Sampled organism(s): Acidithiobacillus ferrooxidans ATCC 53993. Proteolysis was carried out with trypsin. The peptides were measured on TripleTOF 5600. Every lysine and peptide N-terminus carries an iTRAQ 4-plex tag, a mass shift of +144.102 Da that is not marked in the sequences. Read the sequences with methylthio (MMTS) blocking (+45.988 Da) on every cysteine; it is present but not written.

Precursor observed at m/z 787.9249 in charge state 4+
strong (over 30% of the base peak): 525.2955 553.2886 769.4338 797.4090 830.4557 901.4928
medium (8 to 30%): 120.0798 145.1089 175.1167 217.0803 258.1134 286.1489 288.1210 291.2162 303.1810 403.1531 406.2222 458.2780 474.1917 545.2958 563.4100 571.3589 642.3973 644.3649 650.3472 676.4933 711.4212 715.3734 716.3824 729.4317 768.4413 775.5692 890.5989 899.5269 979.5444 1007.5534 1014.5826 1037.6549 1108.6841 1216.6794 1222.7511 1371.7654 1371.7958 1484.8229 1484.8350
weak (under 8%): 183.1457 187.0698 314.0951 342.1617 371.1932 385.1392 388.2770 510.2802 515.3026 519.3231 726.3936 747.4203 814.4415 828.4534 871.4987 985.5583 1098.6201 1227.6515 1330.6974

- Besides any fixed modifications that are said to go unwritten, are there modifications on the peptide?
  No, nothing to report.

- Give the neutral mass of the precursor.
  With 1.00728 as the proton mass, (m/z − 1.00728) × 4 = 3147.670 Da.

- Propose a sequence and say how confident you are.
  FNFPFPLLADTDAALCNAFDVLKK - very strong

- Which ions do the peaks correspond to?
  291.2162 y1+; 563.4100 y2+; 676.4933 y3+; 775.5692 y4+; 890.5989 y5+; 1037.6549 y6+; 519.3231 y6++; 1108.6841 y7+; 1222.7511 y8+; 1484.8229 y10+; 406.2222 b2+; 553.2886 b3+; 650.3472 b4+; 797.4090 b5+; 1007.5534 b7+; 769.4338 y11-H2O++; 525.2955 a3+; 187.0698 internal AD; 217.0803 internal DT; 288.1210 internal ADT; 371.1932 internal DAAL; 120.0798 imm. F; 145.1089 tag ion